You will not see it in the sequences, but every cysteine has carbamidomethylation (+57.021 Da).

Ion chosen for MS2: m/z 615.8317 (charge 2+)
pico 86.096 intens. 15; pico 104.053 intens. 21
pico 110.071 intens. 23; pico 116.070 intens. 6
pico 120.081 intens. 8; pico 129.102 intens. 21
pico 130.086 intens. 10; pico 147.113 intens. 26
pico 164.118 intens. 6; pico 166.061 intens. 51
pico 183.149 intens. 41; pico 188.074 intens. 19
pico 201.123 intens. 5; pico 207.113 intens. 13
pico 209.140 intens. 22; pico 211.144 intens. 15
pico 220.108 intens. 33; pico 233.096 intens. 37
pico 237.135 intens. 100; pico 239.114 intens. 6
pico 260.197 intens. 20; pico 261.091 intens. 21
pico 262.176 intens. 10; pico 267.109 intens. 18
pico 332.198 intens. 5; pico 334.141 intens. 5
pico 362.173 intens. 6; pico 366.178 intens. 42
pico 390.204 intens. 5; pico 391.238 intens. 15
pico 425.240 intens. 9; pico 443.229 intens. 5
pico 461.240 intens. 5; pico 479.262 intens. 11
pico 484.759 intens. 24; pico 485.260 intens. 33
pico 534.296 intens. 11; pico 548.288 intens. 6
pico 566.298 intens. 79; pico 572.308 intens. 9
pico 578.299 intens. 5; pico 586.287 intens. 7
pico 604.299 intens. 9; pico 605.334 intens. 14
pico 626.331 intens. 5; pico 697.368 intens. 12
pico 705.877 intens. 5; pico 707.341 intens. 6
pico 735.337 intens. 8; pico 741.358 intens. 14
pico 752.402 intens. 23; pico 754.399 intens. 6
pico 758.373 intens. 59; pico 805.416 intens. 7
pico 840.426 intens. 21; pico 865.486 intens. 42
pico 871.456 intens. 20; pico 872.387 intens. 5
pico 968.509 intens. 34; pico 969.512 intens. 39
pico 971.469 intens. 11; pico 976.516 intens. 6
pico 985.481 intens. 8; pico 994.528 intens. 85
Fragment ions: b2 = 237.14, y8 = 994.53, y9^2+ = 566.30, y7 = 865.49, b3 = 366.18, y1 = 147.11, y6 = 752.40, immonium H = 110.07, a2 = 209.14, b7 = 840.43, y1-18 = 129.10, immonium M = 104.05, y2 = 260.20, internal HE = 267.11, immonium L/I = 86.10, y3 = 391.24, y5 = 605.33, b6 = 697.37, b8 = 971.47, b4 = 479.26, y4 = 534.30, y1-17 = 130.09, immonium F = 120.08, y8-18 = 976.52, internal HE-28 = 239.11, internal FAE(+14.02) = 362.17, b5 = 626.33, internal ELFA = 461.24, internal ELF = 390.20, internal LFA = 332.20
Sequences that fit:
  VHELFAE(+14.02)MLK (0.90)
Modifications: methylation on E7
Explained intensity: 54%
Cleavages seen: 9 of 9
From protein: Pyridoxal 5'-phosphate synthase subunit PdxT (pdxT, A0A0S3UJW0)
Position in protein: 181-190
Observed mass: 1229.649 Da

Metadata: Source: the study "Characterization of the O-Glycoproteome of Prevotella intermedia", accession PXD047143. The sample material stems from Prevotella intermedia ATCC 25611 = DSM 20706. The sample: strain: ATCC 25611. Cleavage enzyme: trypsin. Acquisition details: instrument Orbitrap Fusion Lumos, fragmentation HCD.